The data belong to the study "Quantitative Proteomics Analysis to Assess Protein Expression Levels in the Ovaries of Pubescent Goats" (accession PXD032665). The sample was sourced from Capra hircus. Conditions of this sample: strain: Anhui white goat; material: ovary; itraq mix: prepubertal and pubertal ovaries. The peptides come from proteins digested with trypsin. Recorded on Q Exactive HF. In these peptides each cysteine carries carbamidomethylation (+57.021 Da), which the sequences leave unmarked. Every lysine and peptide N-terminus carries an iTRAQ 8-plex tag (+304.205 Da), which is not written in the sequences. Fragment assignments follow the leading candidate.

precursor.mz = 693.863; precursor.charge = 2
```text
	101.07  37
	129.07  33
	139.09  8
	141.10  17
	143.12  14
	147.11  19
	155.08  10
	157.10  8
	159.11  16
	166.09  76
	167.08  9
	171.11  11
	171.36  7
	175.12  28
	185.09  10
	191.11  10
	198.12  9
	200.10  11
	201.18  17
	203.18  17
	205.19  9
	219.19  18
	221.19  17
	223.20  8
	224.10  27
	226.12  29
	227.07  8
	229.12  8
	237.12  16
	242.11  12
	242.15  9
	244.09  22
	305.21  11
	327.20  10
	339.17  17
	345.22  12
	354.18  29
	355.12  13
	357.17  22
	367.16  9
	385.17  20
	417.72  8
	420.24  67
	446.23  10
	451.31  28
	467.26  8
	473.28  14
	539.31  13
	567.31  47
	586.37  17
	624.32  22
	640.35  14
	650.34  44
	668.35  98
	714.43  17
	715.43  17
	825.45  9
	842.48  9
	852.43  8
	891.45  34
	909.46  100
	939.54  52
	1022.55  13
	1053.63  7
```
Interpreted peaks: 166.09 (y1 +F) | 237.12 (y2 +A) | 420.24 (b1 +D) | 567.31 (b2 +F) | 668.35 (b3 +T) | 852.43 (b5 +PS) | 909.46 (b6 +G) | 1022.55 (b7 +I) | 650.34 (b3-18) | 891.45 (b6-18) | 539.31 (a2) | 640.35 (a3) | 224.10 (internal-PSG-18) | 242.11 (internal-PSG) | 242.15 (internal-GIA) | 305.21 (tag ion)
Putative IDs:
- DFTPSGIAGAF: near certain
Mods: only the fixed ones
Formula: C57[13C]7H95N14[15N]O19
Monoisotopic mass: 1385.7134 Da
Intensity explained: 44%
Bond coverage: 8 of 10
Measured neutral mass: 1385.711 Da
Termini: one end was not made by the enzyme
Order taken from the database: P4-S5, A8-G9